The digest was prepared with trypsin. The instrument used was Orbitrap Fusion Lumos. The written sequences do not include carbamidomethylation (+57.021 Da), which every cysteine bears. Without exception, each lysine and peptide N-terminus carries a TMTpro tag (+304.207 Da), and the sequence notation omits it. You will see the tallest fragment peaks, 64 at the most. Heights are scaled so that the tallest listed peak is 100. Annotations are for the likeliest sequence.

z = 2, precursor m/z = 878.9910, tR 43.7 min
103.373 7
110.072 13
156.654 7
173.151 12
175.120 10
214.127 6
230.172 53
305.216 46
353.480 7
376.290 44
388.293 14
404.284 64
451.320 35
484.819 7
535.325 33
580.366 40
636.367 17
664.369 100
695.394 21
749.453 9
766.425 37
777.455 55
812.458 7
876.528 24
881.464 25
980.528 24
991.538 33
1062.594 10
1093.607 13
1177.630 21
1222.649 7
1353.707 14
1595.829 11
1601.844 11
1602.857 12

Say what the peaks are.
y1+ 451.320; y2+ 580.366; y3+ 695.394; y4+ 766.425; y5+ 881.464; y6+ 980.528; y7+ 1093.607; y8+ 1222.649; y9+ 1353.707; b1+ 404.284; b2+ 535.325; b3+ 664.369; b4+ 777.455; b5+ 876.528; b6+ 991.538; b7+ 1062.594; b8+ 1177.630; a1+ 376.290; a3+ 636.367; tag ion 305.216

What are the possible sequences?
VMEIVDADEK
Confidence: confident, 99%
Other candidates: none close

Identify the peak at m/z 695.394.
m/z 695.394 = y3+; the last 3 residues (DEK), charge 1+.

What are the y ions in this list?
y1, y2, y3, y4, y5, y6, y7, y8 and y9.